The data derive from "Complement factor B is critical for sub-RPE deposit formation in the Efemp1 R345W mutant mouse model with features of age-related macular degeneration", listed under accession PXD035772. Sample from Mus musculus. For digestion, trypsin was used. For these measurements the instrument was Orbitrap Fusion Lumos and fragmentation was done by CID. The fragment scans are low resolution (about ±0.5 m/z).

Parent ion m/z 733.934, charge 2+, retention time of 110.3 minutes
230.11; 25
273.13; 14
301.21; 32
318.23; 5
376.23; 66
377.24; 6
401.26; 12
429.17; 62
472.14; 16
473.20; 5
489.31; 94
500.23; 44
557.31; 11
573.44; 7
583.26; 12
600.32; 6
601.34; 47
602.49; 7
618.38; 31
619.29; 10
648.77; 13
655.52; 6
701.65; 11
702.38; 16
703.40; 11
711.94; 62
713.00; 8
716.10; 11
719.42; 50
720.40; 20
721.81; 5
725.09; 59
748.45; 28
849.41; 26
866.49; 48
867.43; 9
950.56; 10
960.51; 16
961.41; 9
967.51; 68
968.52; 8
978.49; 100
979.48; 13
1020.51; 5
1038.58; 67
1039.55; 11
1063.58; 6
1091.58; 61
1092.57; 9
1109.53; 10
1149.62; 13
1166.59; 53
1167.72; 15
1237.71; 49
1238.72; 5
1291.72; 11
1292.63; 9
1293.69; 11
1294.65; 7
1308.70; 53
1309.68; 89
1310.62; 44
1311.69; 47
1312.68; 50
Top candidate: [TMT6plex]-AQATFTEIK[TMT6plex], secure
Molecular formula: C61[13C]8H113N13[15N]2O19 | Matched intensity: 67% | Bonds covered: 8 of 8 | Protein: Complexin-4 (Cplx4, Q80WM3) | Position in protein: 142-150 | Species: Mus musculus | Observed mass: 1465.853 Da | Order not fixed by the main ion series: none
Assigned peaks:
230.11; 25 [unassigned]
273.13; 14 [a1]
301.21; 32 [b1]
318.23; 5 [unassigned]
376.23; 66 [y1]
377.24; 6 [y1 13C]
401.26; 12 [a2]
429.17; 62 [b2]
472.14; 16 [a3]
473.20; 5 [unassigned]
489.31; 94 [y2]
500.23; 44 [b3]
557.31; 11 [unassigned]
573.44; 7 [a4]
583.26; 12 [b4-H2O]
600.32; 6 [y3-H2O]
601.34; 47 [b4]
602.49; 7 [b4 13C]
618.38; 31 [y3]
619.29; 10 [y3 13C]
648.77; 13 [unassigned]
655.52; 6 [unassigned]
701.65; 11 [unassigned]
702.38; 16 [y4-NH3]
703.40; 11 [unassigned]
711.94; 62 [unassigned]
713.00; 8 [unassigned]
716.10; 11 [unassigned]
719.42; 50 [y4]
720.40; 20 [y4 13C]
721.81; 5 [unassigned]
725.09; 59 [precursor-H2O++]
748.45; 28 [b5]
849.41; 26 [b6]
866.49; 48 [y5]
867.43; 9 [y5 13C]
950.56; 10 [y6-NH3]
960.51; 16 [b7-H2O]
961.41; 9 [unassigned]
967.51; 68 [y6]
968.52; 8 [y6 13C]
978.49; 100 [b7]
979.48; 13 [b7 13C]
1020.51; 5 [y7-H2O]
1038.58; 67 [y7]
1039.55; 11 [y7 13C]
1063.58; 6 [a8]
1091.58; 61 [b8]
1092.57; 9 [b8 13C]
1109.53; 10 [unassigned]
1149.62; 13 [y8-NH3]
1166.59; 53 [y8]
1167.72; 15 [y8 13C]
1237.71; 49 [unassigned]
1238.72; 5 [unassigned]
1291.72; 11 [unassigned]
1292.63; 9 [unassigned]
1293.69; 11 [unassigned]
1294.65; 7 [unassigned]
1308.70; 53 [unassigned]
1309.68; 89 [unassigned]
1310.62; 44 [unassigned]
1311.69; 47 [unassigned]
1312.68; 50 [unassigned]